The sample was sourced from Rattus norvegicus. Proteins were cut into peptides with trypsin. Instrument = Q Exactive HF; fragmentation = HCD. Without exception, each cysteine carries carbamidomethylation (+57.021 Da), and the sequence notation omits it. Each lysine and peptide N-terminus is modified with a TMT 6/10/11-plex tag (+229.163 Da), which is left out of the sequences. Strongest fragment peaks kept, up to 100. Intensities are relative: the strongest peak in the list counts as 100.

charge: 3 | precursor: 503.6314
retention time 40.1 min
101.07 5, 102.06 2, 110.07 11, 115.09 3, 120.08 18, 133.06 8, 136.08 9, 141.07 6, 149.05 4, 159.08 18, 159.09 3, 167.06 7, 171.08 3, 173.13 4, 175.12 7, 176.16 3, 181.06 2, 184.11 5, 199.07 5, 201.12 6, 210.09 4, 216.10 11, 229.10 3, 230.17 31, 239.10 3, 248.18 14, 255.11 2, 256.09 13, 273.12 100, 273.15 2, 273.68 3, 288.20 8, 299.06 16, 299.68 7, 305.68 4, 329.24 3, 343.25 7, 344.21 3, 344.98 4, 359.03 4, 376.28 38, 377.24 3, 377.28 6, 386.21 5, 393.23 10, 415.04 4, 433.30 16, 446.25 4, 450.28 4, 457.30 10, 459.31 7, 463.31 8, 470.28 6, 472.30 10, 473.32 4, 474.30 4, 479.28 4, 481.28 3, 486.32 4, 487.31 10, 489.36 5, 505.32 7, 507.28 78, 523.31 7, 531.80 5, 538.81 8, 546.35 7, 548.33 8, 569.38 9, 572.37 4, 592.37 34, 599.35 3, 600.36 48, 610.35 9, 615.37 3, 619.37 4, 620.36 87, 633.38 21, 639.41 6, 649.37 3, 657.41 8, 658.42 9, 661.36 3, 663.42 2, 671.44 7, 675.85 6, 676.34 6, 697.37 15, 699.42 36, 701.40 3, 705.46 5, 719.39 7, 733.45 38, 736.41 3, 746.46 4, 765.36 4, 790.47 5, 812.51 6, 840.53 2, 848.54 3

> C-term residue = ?
K, that is, lysine.

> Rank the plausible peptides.
LEQVLSSM(ox)K [0.99]

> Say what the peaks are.
- y(1), 376.28
- y(2), 523.31
- y(3), 610.35
- y(3)++, 305.68
- y(4), 697.37
- b(1), 343.25
- b(2), 472.30
- b(3), 600.36
- b(4), 699.42
- b(5), 812.51
- y(2)-CH4SO, 459.31
- y(3)-CH4SO, 546.35
- y(3)-CH4SO++, 273.68
- y(4)-CH4SO, 633.38
- y(5)-CH4SO, 746.46
- a(3), 572.37
- Q immonium, 101.07
- E immonium, 102.06
- intact tag, 230.17

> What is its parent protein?
Isocitrate dehydrogenase [NAD] subunit beta, mitochondrial (Idh3B, Q68FX0), residues 97 to 105.

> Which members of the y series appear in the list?
y1, y2, y3 and y4.

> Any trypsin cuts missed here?
None.